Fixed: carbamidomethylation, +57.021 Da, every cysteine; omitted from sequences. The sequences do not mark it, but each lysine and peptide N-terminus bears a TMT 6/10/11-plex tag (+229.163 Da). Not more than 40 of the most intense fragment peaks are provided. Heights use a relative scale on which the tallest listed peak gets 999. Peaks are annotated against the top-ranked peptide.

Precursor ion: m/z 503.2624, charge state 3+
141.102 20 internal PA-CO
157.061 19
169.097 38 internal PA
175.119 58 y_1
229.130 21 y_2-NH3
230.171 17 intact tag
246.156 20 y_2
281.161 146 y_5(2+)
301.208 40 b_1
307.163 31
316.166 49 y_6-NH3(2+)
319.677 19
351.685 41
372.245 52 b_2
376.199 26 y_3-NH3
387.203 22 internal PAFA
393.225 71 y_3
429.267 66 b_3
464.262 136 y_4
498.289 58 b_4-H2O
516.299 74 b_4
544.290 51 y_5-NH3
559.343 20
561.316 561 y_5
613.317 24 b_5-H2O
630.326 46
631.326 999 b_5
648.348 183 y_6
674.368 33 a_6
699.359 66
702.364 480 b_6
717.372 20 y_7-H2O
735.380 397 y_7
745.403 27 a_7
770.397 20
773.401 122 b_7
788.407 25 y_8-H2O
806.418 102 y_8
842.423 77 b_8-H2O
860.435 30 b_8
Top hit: AAGSDAASSPAFAR
P(correct): 0.99
Also possible: none
Modifications: only the fixed ones; Elemental formula: C61[13C]4H103N18[15N]O22; Precursor mass error: +1.6 ppm; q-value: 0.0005; Protein match: Uncharacterized protein (CHLRE_18g750047v5, A0A2K3CNK7); Position in protein: 850-863; Observed mass: 1506.765 Da

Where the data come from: Species sampled: Chlamydomonas reinhardtii. Cells grown in TAP or nitrogen-free TAP under continuous light at 25 °C; extracellular vesicles isolated from culture medium and proteins analysed by LC-MS/MS on an Orbitrap Fusion. Digested with trypsin. Data were collected with HCD fragmentation on Orbitrap Fusion.